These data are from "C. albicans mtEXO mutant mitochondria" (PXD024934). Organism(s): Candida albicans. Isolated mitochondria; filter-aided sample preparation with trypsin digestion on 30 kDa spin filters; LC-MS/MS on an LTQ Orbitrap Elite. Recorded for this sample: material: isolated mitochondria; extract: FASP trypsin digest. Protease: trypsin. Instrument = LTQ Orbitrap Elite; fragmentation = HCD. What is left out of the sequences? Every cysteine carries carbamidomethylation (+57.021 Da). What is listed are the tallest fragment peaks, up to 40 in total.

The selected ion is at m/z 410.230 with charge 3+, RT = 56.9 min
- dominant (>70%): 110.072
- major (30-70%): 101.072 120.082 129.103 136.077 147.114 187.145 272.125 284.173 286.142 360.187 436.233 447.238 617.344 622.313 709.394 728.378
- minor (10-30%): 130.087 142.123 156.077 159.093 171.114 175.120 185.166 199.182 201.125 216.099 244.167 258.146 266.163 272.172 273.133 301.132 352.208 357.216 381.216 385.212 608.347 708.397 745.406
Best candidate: VGDLVQGIYHK (very strong, 99%)
Elemental formula: C56H89N15O16; Calculated mass: 1227.6612 Da; Backbone bonds with an ion: 7 of 10; Organism: Candida albicans; Order not shown by the fragments: V1-D3, G7-I8
Fragment annotation: 101.072: Imm-Q, 110.072: Imm-H, 129.103: a2, 130.087: y1-NH3, 136.077: Imm-Y, 147.114: y1, 266.163: y2-H2O, 272.125: b3, 284.173: y2, 286.142: int(GDL), 357.216: a4, 385.212: b4, 447.238: y3, 617.344: y5, 728.378: y6-NH3, 745.406: y6